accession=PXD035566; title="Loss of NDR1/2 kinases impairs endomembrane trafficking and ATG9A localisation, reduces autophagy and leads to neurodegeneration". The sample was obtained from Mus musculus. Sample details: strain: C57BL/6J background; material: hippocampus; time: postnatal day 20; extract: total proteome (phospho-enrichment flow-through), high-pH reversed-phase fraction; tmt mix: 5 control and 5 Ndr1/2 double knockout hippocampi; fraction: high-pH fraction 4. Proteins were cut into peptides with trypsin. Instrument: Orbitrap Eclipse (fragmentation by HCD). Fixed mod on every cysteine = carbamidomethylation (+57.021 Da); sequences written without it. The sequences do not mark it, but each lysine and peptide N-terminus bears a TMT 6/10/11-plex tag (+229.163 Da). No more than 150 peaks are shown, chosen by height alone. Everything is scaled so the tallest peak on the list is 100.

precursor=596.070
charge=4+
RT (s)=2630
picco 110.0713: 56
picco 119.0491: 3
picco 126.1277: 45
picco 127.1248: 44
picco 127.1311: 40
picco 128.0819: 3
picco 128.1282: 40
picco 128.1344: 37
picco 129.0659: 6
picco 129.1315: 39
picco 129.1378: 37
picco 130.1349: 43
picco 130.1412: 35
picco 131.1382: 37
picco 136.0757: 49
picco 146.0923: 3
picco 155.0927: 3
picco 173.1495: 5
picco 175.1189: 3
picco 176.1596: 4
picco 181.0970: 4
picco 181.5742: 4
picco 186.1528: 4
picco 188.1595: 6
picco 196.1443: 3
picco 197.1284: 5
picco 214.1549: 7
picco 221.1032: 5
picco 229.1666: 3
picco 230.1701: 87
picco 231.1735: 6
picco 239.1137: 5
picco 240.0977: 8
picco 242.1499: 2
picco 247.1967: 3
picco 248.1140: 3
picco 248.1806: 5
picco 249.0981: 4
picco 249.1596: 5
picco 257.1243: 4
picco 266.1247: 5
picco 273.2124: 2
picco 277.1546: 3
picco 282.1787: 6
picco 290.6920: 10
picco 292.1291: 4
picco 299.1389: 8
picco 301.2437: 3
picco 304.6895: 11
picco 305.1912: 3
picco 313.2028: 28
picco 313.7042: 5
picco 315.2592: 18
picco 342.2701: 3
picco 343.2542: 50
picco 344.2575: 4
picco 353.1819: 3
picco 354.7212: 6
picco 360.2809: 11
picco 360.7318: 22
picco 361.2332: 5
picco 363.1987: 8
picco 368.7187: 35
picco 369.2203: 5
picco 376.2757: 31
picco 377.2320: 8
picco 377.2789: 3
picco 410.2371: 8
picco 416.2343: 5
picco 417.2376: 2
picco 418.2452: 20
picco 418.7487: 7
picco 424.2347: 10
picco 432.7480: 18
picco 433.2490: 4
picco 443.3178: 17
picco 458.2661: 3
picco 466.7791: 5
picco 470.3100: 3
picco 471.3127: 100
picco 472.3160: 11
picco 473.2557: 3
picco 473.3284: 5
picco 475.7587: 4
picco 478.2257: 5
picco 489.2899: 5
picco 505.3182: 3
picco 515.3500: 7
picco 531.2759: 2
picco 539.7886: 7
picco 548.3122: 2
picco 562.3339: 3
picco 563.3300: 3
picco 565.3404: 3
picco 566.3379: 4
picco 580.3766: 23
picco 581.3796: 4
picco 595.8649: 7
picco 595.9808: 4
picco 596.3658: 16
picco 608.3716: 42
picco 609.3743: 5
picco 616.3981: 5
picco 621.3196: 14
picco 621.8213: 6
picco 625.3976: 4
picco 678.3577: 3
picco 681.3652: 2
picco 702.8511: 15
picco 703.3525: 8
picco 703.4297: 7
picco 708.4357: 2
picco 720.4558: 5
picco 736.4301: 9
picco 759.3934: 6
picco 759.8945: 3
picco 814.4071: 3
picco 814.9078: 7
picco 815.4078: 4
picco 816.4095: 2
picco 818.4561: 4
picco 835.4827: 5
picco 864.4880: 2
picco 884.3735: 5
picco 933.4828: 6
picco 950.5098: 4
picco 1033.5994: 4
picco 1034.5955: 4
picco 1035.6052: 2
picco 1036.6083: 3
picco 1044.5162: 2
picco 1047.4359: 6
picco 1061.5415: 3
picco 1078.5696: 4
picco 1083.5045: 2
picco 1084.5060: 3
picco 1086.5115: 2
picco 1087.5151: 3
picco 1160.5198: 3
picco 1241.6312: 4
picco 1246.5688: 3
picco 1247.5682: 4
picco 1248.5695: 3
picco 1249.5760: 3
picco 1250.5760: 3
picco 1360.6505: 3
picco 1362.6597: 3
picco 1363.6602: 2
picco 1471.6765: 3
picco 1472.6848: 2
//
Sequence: LQHQQLYYQDDSTRK
Est. probability: 99%
Mods: only the fixed ones
Calculated mass: 2380.2541 Da
Share of listed intensity explained: 77%
Source protein: Plakophilin-4 (Pkp4, Q68FH0)
Protein positions: 1108-1122
Protein's organism: Mus musculus
Neutral mass: 2380.251 Da
Ion assignments: 110.0713 is immonium H | 126.1277 is reporter | 127.1248 is reporter | 127.1311 is reporter | 128.1282 is reporter | 128.1344 is reporter | 129.1315 is reporter | 129.1378 is reporter | 130.1349 is reporter | 130.1412 is reporter | 131.1382 is reporter | 136.0757 is immonium Y | 214.1549 is int. QL-CO | 230.1701 is cleaved tag | 231.1735 is cleaved tag iso1 | 242.1499 is int. QL | 249.1596 is int. LY-CO | 257.1243 is int. QQ | 266.1247 is int. QH | 277.1546 is int. LY | 292.1291 is int. YQ | 304.6895 is b3++ | 305.1912 is b3++ iso1 | 315.2592 is a1 | 343.2542 is b1 | 344.2575 is b1 iso1 | 360.7318 is y4++ | 361.2332 is y4++ iso1 | 368.7187 is b4++ | 369.2203 is b4++ iso1 | 376.2757 is y1 | 377.2789 is y1 iso1 | 418.2452 is y5++ | 418.7487 is y5++ iso1 | 424.2347 is b5-NH3++ | 432.7480 is b5++ | 433.2490 is b5++ iso1 | 443.3178 is a2 | 471.3127 is b2 | 472.3160 is b2 iso1 | 475.7587 is y6++ | 489.2899 is b6++ | 515.3500 is y2-NH3 | 531.2759 is y7-NH3++ | 539.7886 is y7++ | 580.3766 is a3 | 581.3796 is a3 iso1 | 608.3716 is b3 | 609.3743 is b3 iso1 | 616.3981 is y3-NH3 | 621.3196 is y8++ | 621.8213 is y8++ iso1 | 702.8511 is y9++ | 703.3525 is y9++ iso1 | 703.4297 is y4-NH3 | 708.4357 is a4 | 720.4558 is y4 | 736.4301 is b4 | 759.3934 is y10++ | 759.8945 is y10++ iso1 | 814.9078 is y11-NH3++ | 815.4078 is y11-NH3++ iso1 | 818.4561 is y5-NH3 | 835.4827 is y5 | 864.4880 is b5 | 933.4828 is y6-NH3 | 950.5098 is y6 | 1061.5415 is y7-NH3 | 1078.5696 is y7 | 1241.6312 is y8